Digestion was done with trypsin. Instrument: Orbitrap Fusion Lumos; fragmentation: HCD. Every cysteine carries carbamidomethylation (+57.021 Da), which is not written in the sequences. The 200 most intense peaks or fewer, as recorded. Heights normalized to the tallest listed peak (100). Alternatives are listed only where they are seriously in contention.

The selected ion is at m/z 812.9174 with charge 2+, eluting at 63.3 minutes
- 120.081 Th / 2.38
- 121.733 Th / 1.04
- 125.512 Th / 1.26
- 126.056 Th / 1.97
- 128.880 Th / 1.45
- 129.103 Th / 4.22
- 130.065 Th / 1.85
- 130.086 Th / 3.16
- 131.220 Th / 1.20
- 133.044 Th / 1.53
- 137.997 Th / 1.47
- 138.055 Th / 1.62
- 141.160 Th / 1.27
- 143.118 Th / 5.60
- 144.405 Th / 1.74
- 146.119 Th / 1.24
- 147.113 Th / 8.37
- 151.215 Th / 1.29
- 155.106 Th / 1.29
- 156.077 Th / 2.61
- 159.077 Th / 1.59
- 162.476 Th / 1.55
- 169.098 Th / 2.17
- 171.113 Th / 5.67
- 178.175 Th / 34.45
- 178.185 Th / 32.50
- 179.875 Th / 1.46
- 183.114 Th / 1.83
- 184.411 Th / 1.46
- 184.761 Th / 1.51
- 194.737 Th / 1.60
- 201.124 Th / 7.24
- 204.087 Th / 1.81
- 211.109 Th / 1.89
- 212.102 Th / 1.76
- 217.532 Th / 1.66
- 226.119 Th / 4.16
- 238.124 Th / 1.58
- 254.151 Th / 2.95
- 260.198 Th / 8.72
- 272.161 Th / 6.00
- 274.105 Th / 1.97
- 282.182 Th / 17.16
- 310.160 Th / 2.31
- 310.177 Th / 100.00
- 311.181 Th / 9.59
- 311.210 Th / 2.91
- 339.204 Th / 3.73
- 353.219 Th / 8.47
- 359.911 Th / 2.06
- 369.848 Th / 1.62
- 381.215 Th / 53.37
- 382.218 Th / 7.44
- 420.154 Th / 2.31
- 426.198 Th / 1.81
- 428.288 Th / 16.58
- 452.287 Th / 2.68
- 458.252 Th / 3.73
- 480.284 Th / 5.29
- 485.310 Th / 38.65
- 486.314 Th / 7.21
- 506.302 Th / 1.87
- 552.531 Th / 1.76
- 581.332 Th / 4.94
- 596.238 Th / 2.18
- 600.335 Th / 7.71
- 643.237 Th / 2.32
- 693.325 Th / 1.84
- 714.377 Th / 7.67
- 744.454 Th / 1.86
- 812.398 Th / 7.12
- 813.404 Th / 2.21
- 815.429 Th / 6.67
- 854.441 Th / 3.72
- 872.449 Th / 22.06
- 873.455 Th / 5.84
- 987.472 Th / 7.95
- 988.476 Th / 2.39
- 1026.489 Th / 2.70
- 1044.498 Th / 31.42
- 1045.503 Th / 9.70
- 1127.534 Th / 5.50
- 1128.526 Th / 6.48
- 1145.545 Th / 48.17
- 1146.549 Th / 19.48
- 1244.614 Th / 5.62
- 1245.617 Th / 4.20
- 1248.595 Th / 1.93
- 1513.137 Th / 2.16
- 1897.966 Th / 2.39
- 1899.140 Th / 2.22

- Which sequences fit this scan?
  (-17.03)-QVVAVTGDGTNDGPALK - very high

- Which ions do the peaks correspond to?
  147.113 (y1); 260.198 (y2); 428.288 (y4); 485.310 (y5); 600.335 (y6); 714.377 (y7); 815.429 (y8); 872.449 (y9); 987.472 (y10); 1044.498 (y11); 1145.545 (y12); 1244.614 (y13); 211.109 (b2); 310.177 (b3); 381.215 (b4); 480.284 (b5); 581.332 (b6); 129.103 (y1-H2O); 130.086 (y1-NH3); 854.441 (y9-H2O); 1026.489 (y11-H2O); 1127.534 (y12-H2O); 1128.526 (y12-NH3); 183.114 (a2); 282.182 (a3); 353.219 (a4); 452.287 (a5); 143.118 (internal VA-CO); 159.077 (internal TG); 169.098 (internal PA); 171.113 (internal VA); 201.124 (internal VT); 226.119 (internal GPA); 254.151 (internal AVT-H2O); 272.161 (internal AVT); 274.105 (internal TGD); 339.204 (internal GPAL); 311.181 (b3 isotope); 382.218 (b4 isotope); 486.314 (y5 isotope); 873.455 (y9 isotope); 988.476 (y10 isotope); 1045.503 (y11 isotope); 1146.549 (y12 isotope); 1245.617 (y13 isotope)

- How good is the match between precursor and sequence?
  theoretical_mz=812.9125; error=+6.0 ppm.

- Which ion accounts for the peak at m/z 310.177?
  mz=310.177; ion=b3; description=the first 3 residues (QVV), charge 1+